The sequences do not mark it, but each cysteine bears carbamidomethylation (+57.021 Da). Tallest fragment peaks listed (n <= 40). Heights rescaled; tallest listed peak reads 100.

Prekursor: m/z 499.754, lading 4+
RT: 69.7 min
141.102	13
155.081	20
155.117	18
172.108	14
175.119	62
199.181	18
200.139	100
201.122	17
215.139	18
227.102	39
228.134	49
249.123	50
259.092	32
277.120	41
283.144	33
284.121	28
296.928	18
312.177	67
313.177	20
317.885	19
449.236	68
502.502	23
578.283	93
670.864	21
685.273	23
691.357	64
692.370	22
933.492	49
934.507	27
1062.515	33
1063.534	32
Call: NILGPEYFEELLEHHR (secure, 99%)
Modifications: none
Elemental formula: C91H134N24O27
Calculated monoisotopic mass: 1994.9850 Da
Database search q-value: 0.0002
Protein: Acetolactate synthase small subunit, mitochondrial (MMYC01_201401, A0A175WCH9)
Position in protein: 177-192
Taxon: Madurella mycetomatis
Observed mass: 1994.987 Da
Cleavage: one end was not made by the enzyme
Peak assignments: 155.08 -> int. GP | 175.12 -> y1 | 200.14 -> a2 | 227.10 -> int. PE | 228.13 -> b2 | 249.12 -> int. FE-CO | 259.09 -> int. EE | 277.12 -> int. FE | 312.18 -> y2 | 449.24 -> y3 | 578.28 -> y4 | 691.36 -> y5 | 933.49 -> y7 | 1062.52 -> y8

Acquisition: The biological source of the sample is Madurella mycetomatis. Protein digestion was performed with trypsin. Mass spectrometer Q Exactive, fragmentation HCD.